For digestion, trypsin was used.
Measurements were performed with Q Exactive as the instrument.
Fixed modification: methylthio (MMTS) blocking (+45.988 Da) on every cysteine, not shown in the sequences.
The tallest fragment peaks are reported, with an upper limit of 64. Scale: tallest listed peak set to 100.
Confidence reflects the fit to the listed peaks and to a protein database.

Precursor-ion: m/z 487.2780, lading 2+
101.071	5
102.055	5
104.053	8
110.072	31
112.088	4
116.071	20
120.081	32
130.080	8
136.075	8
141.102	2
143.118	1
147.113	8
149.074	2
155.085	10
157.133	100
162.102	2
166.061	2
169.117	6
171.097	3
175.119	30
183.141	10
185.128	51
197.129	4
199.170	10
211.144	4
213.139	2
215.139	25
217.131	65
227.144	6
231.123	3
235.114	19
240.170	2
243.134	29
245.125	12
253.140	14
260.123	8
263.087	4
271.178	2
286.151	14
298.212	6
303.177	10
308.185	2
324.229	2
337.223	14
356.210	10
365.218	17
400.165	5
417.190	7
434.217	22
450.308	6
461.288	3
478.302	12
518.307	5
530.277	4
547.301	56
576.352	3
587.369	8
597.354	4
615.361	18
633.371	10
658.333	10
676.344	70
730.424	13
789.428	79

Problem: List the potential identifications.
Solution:
- ALLELMQR - confident

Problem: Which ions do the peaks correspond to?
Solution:
- 101.071: imm Q
- 102.055: imm E
- 104.053: imm M
- 112.088: imm R-NH3
- 157.133: a2
- 175.119: y1
- 185.128: b2
- 215.139: int. LE-CO
- 243.134: int. LE
- 286.151: y2-NH3
- 298.212: b3
- 303.177: y2
- 417.190: y3-NH3
- 434.217: y3
- 530.277: y4-NH3
- 547.301: y4
- 658.333: y5-H2O
- 676.344: y5
- 789.428: y6

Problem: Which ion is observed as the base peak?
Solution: The peak at m/z 157.133 comes from a2, that is, the first 2 residues (AL), charge 1+, minus CO.

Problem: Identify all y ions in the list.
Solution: y1, y2, y3, y4, y5 and y6.